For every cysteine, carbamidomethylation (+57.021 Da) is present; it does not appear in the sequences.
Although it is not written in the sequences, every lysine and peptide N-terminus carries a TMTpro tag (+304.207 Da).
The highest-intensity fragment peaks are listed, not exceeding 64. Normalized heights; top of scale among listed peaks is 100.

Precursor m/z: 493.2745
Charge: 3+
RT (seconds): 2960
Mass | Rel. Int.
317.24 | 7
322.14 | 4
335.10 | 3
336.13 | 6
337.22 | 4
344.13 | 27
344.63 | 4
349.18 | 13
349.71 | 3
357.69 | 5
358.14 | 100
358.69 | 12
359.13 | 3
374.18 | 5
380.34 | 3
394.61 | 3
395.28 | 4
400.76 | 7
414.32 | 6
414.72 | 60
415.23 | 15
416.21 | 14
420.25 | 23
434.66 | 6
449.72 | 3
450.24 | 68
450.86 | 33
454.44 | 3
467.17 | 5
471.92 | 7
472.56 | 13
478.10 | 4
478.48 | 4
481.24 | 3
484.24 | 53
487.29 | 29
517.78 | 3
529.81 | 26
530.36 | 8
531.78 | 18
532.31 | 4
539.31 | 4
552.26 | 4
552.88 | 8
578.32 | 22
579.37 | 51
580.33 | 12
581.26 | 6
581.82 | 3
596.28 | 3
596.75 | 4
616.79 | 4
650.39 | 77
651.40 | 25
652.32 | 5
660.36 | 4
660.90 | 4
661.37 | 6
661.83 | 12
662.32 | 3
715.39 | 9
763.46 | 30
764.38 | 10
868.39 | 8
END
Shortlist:
1. DGTHLAYVAAR | almost certain
Mods: only the fixed ones
Calculated monoisotopic mass: 1476.8010 Da
Precursor mass error: +0.5 ppm
Matched intensity: 64%
Cleavages seen: 7 of 10
Neutral mass: 1476.802 Da
Residues the ladder does not order: G2-T3, A9-R11
Interpreted peaks: 317.24: y3+, 358.14: b4++, 414.72: b5++, 420.25: b1+, 450.24: b6++, 450.86: y8++, 487.29: precursor-H2O+++, 529.81: y10++, 531.78: b7++, 578.32: b3+, 579.37: y5+, 580.33: y5+ 13C, 650.39: y6+, 651.40: y6+ 13C, 715.39: b4+, 763.46: y7+, 764.38: y7+ 13C

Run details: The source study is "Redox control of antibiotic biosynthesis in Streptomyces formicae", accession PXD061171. In terms of species, the sample is from Streptomyces formicae. Experimental condition: material: whole-cell biomass; medium: SFM agar; time: 5 days growth. Protease: trypsin. Instrument used: Orbitrap Eclipse. Fragmentation used: CID. Fragments were measured at unit resolution, so match them within 0.5 m/z.